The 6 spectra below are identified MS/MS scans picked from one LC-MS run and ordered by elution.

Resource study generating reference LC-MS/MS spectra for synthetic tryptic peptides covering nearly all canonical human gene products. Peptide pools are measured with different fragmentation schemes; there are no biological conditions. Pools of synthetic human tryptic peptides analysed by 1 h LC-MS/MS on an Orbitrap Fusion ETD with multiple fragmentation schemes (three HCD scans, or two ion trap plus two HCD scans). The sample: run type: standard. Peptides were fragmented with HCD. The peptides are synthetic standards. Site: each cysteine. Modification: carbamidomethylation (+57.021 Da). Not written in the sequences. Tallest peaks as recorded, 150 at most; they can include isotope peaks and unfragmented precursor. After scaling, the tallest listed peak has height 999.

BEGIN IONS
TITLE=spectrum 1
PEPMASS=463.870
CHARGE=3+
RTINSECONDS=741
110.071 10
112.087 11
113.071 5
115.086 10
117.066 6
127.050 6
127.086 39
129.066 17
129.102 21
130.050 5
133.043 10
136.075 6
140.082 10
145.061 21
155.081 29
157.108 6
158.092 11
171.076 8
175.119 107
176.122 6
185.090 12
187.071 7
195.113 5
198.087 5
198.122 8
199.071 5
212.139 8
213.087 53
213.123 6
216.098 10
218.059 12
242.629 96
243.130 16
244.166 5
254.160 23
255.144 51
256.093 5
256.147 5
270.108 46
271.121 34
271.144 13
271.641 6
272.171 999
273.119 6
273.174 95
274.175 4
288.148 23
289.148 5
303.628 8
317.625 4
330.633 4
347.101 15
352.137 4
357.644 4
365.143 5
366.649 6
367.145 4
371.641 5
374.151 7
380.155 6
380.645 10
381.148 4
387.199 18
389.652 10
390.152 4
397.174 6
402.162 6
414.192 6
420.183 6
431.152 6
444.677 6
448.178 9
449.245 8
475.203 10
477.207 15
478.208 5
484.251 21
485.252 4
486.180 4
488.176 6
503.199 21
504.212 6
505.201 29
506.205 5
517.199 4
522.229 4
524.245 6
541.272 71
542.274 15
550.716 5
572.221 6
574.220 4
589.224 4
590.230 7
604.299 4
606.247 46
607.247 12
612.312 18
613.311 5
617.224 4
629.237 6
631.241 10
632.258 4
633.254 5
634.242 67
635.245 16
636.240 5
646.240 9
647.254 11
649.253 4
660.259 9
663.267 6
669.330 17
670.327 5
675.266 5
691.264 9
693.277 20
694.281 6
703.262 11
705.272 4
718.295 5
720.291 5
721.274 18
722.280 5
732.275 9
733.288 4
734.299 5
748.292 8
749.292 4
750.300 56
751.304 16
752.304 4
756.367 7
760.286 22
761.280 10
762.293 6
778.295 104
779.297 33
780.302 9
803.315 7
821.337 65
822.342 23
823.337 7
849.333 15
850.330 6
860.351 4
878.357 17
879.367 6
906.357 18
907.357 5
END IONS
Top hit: MRCGESGAGPDPR
Reliability: 0.99
Neutral mass: 1388.588 Da
Peak assignments:
272.17 → y2
175.12 → y1
778.30 → b7
242.63 → y4++
273.17 → y2 M+1
541.27 → y5
634.24 → b5
821.34 → a8
750.30 → a7
213.09 → int PD
255.14 → y2-NH3
606.25 → a5
270.11 → int GPD
127.09 → int GP-CO
271.12 → b2-NH3
779.30 → b7 M+1
505.20 → b4
155.08 → int GP
822.34 → a8 M+1
288.15 → b2
254.16 → y2-H2O
760.29 → b7-H2O
503.20 → int RCGE
145.06 → int SG
484.25 → y4
693.28 → a6
906.36 → b9
387.20 → y3
612.31 → y6
721.27 → b6
878.36 → a9
129.07 → int GA
669.33 → y7
751.30 → a7 M+1
243.13 → y4++ M+1
635.25 → b5 M+1
542.27 → y5 M+1
347.10 → int CGE
477.21 → a4
849.33 → b8
607.25 → a5 M+1
218.06 → int CG
112.09 → imm. R-NH3
703.26 → b6-H2O
158.09 → y1-NH3
216.10 → int SGA
380.65 → b7-H2O++
389.65 → b7++
133.04 → imm. C(cam)
448.18 → b3
780.30 → b7 M+2
756.37 → y8
187.07 → int GE
117.07 → int SG-CO
524.25 → y5-NH3
850.33 → b8 M+1
157.11 → y1-H2O
273.12 → int SGAG
694.28 → a6 M+1
420.18 → a3
127.05 → int SG-H2O
176.12 → y1 M+1
431.15 → b3-NH3
879.37 → a9 M+1
488.18 → b4-NH3
444.68 → b9-H2O++
907.36 → b9 M+1
506.21 → b4 M+1
478.21 → a4 M+1
256.15 → y2-NH3 M+1
613.31 → y6 M+1
198.09 → int SGA-H2O
722.28 → b6 M+1
550.72 → b11-H2O++
381.15 → b7-H2O++ M+1
752.30 → a7 M+2
390.15 → b7++ M+1
317.63 → b5++
274.18 → y2 M+2
352.14 → b6-H2O++
485.25 → y4 M+1

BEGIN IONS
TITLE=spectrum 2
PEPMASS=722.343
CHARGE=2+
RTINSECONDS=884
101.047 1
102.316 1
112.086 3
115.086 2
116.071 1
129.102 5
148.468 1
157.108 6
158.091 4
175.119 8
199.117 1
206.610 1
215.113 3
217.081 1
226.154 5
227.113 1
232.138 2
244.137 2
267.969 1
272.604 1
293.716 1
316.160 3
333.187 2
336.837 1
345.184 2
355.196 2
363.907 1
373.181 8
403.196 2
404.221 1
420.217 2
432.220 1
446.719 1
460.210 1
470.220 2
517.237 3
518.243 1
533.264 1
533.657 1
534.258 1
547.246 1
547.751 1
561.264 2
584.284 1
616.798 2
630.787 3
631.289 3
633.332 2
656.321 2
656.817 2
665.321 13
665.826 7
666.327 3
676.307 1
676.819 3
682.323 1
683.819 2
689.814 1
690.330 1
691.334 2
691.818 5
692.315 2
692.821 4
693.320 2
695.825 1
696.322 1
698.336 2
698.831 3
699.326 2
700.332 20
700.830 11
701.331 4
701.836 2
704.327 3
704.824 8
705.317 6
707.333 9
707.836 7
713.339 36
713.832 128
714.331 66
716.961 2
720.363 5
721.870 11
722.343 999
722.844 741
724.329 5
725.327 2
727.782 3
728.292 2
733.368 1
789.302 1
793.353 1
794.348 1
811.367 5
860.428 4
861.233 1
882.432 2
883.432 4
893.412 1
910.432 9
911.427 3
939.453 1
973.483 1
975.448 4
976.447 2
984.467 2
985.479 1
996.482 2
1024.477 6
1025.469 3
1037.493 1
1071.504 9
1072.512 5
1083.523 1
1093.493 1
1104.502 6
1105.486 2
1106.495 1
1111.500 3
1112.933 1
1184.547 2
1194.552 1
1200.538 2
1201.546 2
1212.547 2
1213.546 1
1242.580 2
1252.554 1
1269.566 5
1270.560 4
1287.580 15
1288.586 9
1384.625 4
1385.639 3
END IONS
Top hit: RSESTYSVNSTGR
Reliability: 0.99
Neutral mass: 1442.671 Da
Peak assignments:
722.34 → parent++
722.84 → parent++ M+1
713.83 → parent-NH3++
714.33 → parent-NH3++ M+1
713.34 → parent-H2O++
1287.58 → y12
1288.59 → y12 M+1
1071.50 → y10
910.43 → b8
175.12 → y1
373.18 → b3
1024.48 → b9
157.11 → y1-H2O
724.33 → b6
1072.51 → y10 M+1
811.37 → b7
720.36 → y7
1269.57 → b12
883.43 → y8
158.09 → y1-NH3
1270.56 → b12 M+1
316.16 → y3-NH3
517.24 → y5-NH3
112.09 → imm. R-NH3
215.11 → y2-NH3
1111.50 → b10
1200.54 → y11
725.33 → b6 M+1
882.43 → a8
561.26 → b5
333.19 → y3
1184.55 → a11
984.47 → y9
1201.55 → y11 M+1
633.33 → y6
345.18 → a3
232.14 → y2
403.20 → y4-NH3
1212.55 → b11
420.22 → y4
244.14 → b2
1093.49 → b10-H2O
1213.55 → b11 M+1
985.48 → y9 M+1
534.26 → y5
533.26 → a5
547.25 → b10-H2O++
793.35 → b7-H2O
217.08 → int SE
518.24 → y5-NH3 M+1
446.72 → b8-H2O++
893.41 → b8-NH3
1252.55 → b12-NH3
460.21 → b4
1194.55 → b11-H2O
432.22 → a4
547.75 → b10-H2O++ M+1
227.11 → b2-NH3

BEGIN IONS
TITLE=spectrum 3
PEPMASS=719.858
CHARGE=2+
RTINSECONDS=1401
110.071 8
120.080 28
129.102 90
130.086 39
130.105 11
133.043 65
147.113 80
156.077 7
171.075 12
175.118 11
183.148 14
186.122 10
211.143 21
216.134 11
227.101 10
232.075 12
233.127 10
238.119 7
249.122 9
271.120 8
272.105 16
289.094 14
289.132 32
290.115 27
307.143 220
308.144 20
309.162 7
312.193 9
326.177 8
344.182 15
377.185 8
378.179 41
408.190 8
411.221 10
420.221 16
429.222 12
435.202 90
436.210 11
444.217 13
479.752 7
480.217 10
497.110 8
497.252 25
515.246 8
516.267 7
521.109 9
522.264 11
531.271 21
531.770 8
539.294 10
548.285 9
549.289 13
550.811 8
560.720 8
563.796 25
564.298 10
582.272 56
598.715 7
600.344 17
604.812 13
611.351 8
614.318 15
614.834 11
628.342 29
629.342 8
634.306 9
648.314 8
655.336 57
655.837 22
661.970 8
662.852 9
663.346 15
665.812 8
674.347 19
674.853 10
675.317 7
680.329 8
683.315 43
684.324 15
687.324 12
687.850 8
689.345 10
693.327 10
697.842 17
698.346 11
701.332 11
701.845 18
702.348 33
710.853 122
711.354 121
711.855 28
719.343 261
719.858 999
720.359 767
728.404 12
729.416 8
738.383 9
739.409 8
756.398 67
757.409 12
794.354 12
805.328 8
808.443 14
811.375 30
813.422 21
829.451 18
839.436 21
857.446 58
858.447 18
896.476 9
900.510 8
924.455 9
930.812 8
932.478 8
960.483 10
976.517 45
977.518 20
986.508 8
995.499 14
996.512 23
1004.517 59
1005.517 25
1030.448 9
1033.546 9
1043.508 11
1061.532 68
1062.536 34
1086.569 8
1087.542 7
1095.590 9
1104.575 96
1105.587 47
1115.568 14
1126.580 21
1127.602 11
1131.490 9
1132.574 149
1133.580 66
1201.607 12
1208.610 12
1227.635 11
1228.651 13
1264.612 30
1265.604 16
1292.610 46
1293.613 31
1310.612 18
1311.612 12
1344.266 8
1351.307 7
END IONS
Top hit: ETGRALQTFGACK
Reliability: 0.99
Neutral mass: 1437.701 Da
Peak assignments:
719.86 → parent++
720.36 → parent++ M+1
307.14 → y2
1132.57 → b11
710.85 → parent-H2O++
711.35 → parent-H2O++ M+1
1104.58 → a11
129.10 → y1-H2O
435.20 → y4
147.11 → y1
1061.53 → b10
756.40 → b7
1133.58 → b11 M+1
133.04 → imm. C(cam)
1004.52 → b9
857.45 → b8
655.34 → y12++
582.27 → y5
1105.59 → a11 M+1
1292.61 → b12
976.52 → a9
683.32 → y6
378.18 → y3
130.09 → y1-NH3
1062.54 → b10 M+1
289.13 → y2-H2O
1293.61 → b12 M+1
811.38 → y7
1264.61 → a12
628.34 → b6
120.08 → imm. F
711.86 → parent-H2O++ M+2
290.12 → y2-NH3
497.25 → b5-H2O
1005.52 → b9 M+1
655.84 → y12++ M+1
839.44 → b8-H2O
531.27 → b10++
308.14 → y2 M+1
977.52 → a9 M+1
829.45 → a8
858.45 → b8 M+1
600.34 → a6
420.22 → b8-H2O++
1265.60 → a12 M+1
684.32 → y6 M+1
995.50 → y9
289.09 → int GAC
604.81 → y11++
444.22 → b4
728.40 → a7
794.35 → y7-NH3
429.22 → b8++
232.08 → int AC
1208.61 → y11
522.26 → b10-H2O++
130.11 → y1-H2O M+1
1033.55 → a10
249.12 → int TF
924.46 → y8
738.38 → b7-H2O
531.77 → b10++ M+1
629.34 → b6 M+1
986.51 → b9-H2O

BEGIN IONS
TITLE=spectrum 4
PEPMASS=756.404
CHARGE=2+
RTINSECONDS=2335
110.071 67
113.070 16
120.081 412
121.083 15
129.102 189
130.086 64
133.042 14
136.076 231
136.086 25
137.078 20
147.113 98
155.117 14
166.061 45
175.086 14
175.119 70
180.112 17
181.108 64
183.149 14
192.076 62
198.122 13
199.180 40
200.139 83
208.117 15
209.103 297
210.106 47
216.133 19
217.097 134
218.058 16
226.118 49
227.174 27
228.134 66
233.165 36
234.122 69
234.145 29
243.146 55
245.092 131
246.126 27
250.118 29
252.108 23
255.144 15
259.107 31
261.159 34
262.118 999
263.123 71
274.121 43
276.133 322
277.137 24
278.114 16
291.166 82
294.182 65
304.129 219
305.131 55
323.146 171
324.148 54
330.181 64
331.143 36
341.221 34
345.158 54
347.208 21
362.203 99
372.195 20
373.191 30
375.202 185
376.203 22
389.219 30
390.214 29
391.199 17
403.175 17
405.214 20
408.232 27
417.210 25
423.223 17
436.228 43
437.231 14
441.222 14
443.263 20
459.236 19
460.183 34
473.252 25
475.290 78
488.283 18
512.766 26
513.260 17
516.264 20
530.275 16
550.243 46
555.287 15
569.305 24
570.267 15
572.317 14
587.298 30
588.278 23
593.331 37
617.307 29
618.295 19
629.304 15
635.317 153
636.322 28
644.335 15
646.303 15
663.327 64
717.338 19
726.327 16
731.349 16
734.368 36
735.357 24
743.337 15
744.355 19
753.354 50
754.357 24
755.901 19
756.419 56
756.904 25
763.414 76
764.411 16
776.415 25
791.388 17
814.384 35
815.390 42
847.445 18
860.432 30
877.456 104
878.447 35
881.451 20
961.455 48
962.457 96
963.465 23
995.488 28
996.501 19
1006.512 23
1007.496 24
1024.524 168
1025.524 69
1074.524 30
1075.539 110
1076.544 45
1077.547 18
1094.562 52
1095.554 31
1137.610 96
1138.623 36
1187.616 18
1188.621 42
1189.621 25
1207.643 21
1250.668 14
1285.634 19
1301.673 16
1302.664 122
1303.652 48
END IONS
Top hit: FNIIFNKCLAGSK
Reliability: 0.99
Neutral mass: 1510.793 Da
Peak assignments:
262.12 → b2
120.08 → imm. F
129.10 → y1-H2O
375.20 → b3
1024.52 → y9
635.32 → y6
245.09 → b2-NH3
877.46 → y8
362.20 → y4
147.11 → y1
1137.61 → y10
200.14 → int NI-CO
291.17 → y3
475.29 → y5
763.41 → y7
263.12 → b2 M+1
1025.52 → y9 M+1
234.12 → a2
228.13 → int NI
130.09 → y1-NH3
243.15 → int NK
345.16 → int CLA
550.24 → int FNKC
274.12 → int CL
199.18 → int II-CO
233.17 → int IF-CO
1138.62 → y10 M+1
261.16 → int IF
341.22 → int NII
860.43 → y8-NH3
617.31 → y6-H2O
234.15 → y2
390.21 → int FNK
636.32 → y6 M+1
227.17 → int II
246.13 → int CL-CO
512.77 → y9++
473.25 → int KCLA
569.31 → y10++
1007.50 → y9-NH3
1006.51 → y9-H2O
376.20 → b3 M+1
347.21 → a3
216.13 → y2-H2O
618.30 → y6-NH3
488.28 → b4
403.18 → int NKC
764.41 → y7 M+1
121.08 → imm. F M+1
133.04 → imm. C(cam)

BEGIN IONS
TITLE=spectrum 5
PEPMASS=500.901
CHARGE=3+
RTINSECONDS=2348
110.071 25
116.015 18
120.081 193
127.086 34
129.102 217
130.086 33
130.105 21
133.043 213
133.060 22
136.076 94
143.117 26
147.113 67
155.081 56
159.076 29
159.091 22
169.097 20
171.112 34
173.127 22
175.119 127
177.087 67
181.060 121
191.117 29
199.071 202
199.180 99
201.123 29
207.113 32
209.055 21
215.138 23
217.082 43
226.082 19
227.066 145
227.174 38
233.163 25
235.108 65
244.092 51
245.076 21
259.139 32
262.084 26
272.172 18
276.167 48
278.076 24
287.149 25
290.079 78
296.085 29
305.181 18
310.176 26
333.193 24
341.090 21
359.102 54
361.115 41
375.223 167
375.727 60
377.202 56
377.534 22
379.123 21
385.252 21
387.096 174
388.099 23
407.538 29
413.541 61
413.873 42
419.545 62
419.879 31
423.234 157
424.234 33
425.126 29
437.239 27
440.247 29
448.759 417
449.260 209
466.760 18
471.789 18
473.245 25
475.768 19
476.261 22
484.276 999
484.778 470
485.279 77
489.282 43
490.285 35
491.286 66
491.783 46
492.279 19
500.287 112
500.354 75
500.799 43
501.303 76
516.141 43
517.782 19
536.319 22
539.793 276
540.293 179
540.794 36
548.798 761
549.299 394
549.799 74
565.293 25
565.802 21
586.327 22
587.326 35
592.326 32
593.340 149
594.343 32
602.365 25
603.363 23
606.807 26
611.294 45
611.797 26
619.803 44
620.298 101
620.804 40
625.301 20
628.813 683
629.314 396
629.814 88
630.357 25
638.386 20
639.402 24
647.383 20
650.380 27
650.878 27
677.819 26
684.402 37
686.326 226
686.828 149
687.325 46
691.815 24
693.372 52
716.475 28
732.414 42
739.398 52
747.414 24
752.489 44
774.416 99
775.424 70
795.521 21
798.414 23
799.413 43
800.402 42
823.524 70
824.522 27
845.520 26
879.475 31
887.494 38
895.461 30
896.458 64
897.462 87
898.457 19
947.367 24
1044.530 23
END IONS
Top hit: EDCEAFRGLFTR
Reliability: 0.99
Neutral mass: 1499.681 Da
Peak assignments:
484.28 → y8++
548.80 → y9++
628.81 → y10++
484.78 → y8++ M+1
448.76 → y7++
629.31 → y10++ M+1
549.30 → y9++ M+1
539.79 → y9-H2O++
686.33 → y11++
133.04 → imm. C(cam)
449.26 → y7++ M+1
120.08 → imm. F
540.29 → y9-H2O++ M+1
387.10 → b3-H2O
375.22 → y6++
423.23 → y3
593.34 → y5
686.83 → y11++ M+1
227.07 → b2-H2O
175.12 → y1
620.30 → y10-NH3++
629.81 → y10++ M+2
290.08 → int CE
485.28 → y8++ M+2
549.80 → y9++ M+2
419.55 → y10+++
375.73 → y6++ M+1
276.17 → y2
687.33 → y11++ M+2
619.80 → y10-H2O++
516.14 → b4-H2O
217.08 → a2
732.41 → y6-NH3
361.12 → int CEA
620.80 → y10-NH3++ M+1
540.79 → y9-H2O++ M+2
171.11 → int GL
424.23 → y3 M+1
259.14 → y2-NH3
594.34 → y5 M+1
879.48 → y7-NH3
419.88 → y10+++ M+1
440.25 → y7-NH3++
677.82 → y11-NH3++
143.12 → int GL-CO
262.08 → int CE-CO
947.37 → b8-H2O
388.10 → b3-H2O M+1
536.32 → y4
245.08 → b2
475.77 → y8-NH3++

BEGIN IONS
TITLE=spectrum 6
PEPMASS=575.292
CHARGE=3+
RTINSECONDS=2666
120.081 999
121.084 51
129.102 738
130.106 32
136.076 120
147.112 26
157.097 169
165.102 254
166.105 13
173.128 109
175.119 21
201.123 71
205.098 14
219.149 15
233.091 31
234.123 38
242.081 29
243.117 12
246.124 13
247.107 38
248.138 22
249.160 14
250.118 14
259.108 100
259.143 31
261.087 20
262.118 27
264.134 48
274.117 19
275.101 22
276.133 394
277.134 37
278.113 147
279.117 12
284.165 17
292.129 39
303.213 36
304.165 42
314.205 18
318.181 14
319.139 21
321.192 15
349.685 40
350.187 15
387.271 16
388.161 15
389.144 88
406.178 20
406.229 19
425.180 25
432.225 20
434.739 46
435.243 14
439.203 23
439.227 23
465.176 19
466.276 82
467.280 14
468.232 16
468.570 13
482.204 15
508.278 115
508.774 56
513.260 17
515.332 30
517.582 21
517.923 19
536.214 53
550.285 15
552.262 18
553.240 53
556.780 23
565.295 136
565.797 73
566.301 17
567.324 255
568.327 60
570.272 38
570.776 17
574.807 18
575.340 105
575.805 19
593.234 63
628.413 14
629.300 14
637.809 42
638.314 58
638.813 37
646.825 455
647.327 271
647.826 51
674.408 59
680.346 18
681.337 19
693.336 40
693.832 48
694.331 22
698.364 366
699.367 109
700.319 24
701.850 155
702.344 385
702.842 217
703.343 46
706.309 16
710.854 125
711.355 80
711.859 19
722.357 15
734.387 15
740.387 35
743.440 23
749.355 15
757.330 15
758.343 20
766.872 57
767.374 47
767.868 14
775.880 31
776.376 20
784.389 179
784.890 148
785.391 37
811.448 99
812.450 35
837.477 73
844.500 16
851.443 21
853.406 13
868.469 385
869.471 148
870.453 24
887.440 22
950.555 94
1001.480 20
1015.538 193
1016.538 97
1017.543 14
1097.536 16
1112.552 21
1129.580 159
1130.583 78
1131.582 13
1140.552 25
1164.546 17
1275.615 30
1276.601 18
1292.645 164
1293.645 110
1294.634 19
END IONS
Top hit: GVFQYNFGLMTYRK
Reliability: 0.99
Neutral mass: 1722.854 Da
Peak assignments:
120.08 → imm. F
129.10 → a2
646.83 → y10++
276.13 → int FQ
702.34 → y11-NH3++
868.47 → y7
698.36 → y5
647.33 → y10++ M+1
567.32 → y4
702.84 → y11-NH3++ M+1
1015.54 → y8
784.39 → y12++
157.10 → b2
1292.65 → y10
1129.58 → y9
701.85 → y11-H2O++
784.89 → y12++ M+1
869.47 → y7 M+1
278.11 → int YN
565.30 → y9++
710.85 → y11++
136.08 → imm. Y
508.28 → y8++
1293.65 → y10 M+1
699.37 → y5 M+1
811.45 → y6
1016.54 → y8 M+1
466.28 → y3
711.36 → y11++ M+1
1130.58 → y9 M+1
565.80 → y9++ M+1
568.33 → y4 M+1
638.31 → y10-NH3++
553.24 → int FQYN
121.08 → imm. F M+1
647.83 → y10++ M+2
264.13 → int QY-CO
703.34 → y11-NH3++ M+2
434.74 → y7++
304.17 → b3
349.69 → y5++
292.13 → int QY
234.12 → int NF-CO
638.81 → y10-NH3++ M+1
785.39 → y12++ M+2
277.13 → int FQ M+1
303.21 → y2
812.45 → y6 M+1
130.11 → a2 M+1
775.88 → y12-NH3++
1275.62 → y10-NH3
262.12 → int NF
147.11 → y1
425.18 → int YNF
556.78 → y9-NH3++
248.14 → int FQ-CO
319.14 → int NFG
851.44 → y7-NH3
1112.55 → y9-NH3
776.38 → y12-NH3++ M+1
432.23 → b4
406.23 → y6++
681.34 → y5-NH3
711.86 → y11++ M+2
552.26 → int MTYR
284.17 → y4++
566.30 → y9++ M+2
350.19 → y5++ M+1
482.20 → int YNFG
250.12 → int YN-CO
1017.54 → y8 M+2
467.28 → y3 M+1
435.24 → y7++ M+1
205.10 → int FG
318.18 → int FGL
1131.58 → y9 M+2
279.12 → int YN M+1